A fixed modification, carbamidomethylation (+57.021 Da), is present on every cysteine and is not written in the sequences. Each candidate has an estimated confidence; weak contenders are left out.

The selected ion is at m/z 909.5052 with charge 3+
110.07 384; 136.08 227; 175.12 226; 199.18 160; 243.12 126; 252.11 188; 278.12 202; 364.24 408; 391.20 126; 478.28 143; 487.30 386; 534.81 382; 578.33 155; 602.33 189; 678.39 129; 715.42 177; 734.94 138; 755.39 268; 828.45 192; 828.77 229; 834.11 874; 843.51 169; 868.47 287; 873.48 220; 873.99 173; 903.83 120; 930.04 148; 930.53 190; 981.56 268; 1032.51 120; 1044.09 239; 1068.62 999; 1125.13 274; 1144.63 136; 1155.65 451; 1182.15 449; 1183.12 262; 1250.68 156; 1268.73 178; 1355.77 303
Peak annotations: 175.12 y1 +R | 487.30 y4 +QAL | 602.33 y5 +D | 715.42 y6 +I | 843.51 y7 +K | 1068.62 y9 +PQ | 534.81 y9^2 | 1155.65 y10 +S | 578.33 y10^2 | 1268.73 y11 +L | 1355.77 y12 +S | 678.39 y12^2 | 734.94 y13^2 +L | 873.48 y15^2 +YN | 930.04 y16^2 +I | 1125.13 y19^2 +YNL | 1182.15 y20^2 +N | 1250.68 y21^2 +H | 834.11 y21^3 | 364.24 b3 +LIH | 478.28 b4 +N | 755.39 b6 +YN | 868.47 b7 +L | 981.56 b8 +I | 1144.63 b9 +Y | 199.18 a2 | 903.83 precursor-NH3^3 | 252.11 internal HN | 278.12 internal NY | 391.20 internal YNL | 110.07 imm(H) | 136.08 imm(Y) | 930.53 y16^2 M+1
Sequence: LIHNYNLIYNLSLSPQKIDQALR
How sure: 0.99
Elemental formula: C124H200N34O35; Calculated mass: 2725.4915 Da; Mass error: +0.8 ppm; Matched intensity: 87%; Cleavages seen: 17 of 22; Precursor neutral mass: 2725.494 Da

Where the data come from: Fragmentation = HCD. No biological sample was used; the peptides were synthesised.